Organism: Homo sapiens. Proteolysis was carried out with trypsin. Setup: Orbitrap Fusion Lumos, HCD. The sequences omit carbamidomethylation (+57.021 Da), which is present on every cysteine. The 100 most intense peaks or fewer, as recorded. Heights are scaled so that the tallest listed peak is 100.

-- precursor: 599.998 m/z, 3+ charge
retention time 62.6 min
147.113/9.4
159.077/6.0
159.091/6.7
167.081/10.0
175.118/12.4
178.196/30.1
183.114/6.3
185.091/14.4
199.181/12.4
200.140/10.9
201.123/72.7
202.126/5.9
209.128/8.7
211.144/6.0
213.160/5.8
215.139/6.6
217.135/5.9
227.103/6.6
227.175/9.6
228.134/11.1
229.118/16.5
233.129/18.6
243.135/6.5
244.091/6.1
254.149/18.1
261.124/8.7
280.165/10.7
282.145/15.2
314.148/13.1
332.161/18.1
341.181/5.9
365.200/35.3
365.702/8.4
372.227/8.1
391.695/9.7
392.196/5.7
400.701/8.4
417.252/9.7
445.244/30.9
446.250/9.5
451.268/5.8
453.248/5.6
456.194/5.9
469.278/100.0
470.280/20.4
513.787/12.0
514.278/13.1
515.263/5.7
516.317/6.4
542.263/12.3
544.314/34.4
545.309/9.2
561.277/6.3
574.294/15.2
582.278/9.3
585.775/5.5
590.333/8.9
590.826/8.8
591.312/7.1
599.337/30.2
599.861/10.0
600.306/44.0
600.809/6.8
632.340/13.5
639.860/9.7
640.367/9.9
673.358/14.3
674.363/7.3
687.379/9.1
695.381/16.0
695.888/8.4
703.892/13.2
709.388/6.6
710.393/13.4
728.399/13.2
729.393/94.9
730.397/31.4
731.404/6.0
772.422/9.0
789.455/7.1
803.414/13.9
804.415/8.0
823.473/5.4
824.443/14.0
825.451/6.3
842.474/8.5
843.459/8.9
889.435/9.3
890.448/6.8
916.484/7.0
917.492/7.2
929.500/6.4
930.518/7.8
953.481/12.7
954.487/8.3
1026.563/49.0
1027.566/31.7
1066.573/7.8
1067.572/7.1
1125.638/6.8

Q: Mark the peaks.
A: 147.113 -> y1 +K, 372.227 -> y3 +PQ, 469.278 -> y4 +P, 632.340 -> y5 +Y, 729.393 -> y6 +P, 365.200 -> y6²⁺, 842.474 -> y7 +L, 929.500 -> y8 +S, 1026.563 -> y9 +P, 513.787 -> y9²⁺, 1125.638 -> y10 +V, 229.118 -> b2 +DL, 673.358 -> b6, 772.422 -> b7 +V, 451.268 -> y4-H2O, 728.399 -> y13-NH3²⁺, 542.263 -> b5-H2O, 201.123 -> a2, 314.148 -> internal-PSF-H2O, 332.161 -> internal-PSF, 445.244 -> internal-LPSF, 544.314 -> internal-PSFLV, 202.126 -> a2+i, 365.702 -> y6²⁺+i, 446.250 -> internal-LPSF+i, 470.280 -> y4+i, 674.363 -> b6+i, 730.397 -> y6+i, 731.404 -> y6+2i, 1027.566 -> y9+i

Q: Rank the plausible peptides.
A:
1. DLPSFLVPSLPYPPQK: very strong

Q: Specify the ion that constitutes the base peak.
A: You are looking at y4 at m/z 469.278, which corresponds to the last 4 residues (PPQK), charge 1+.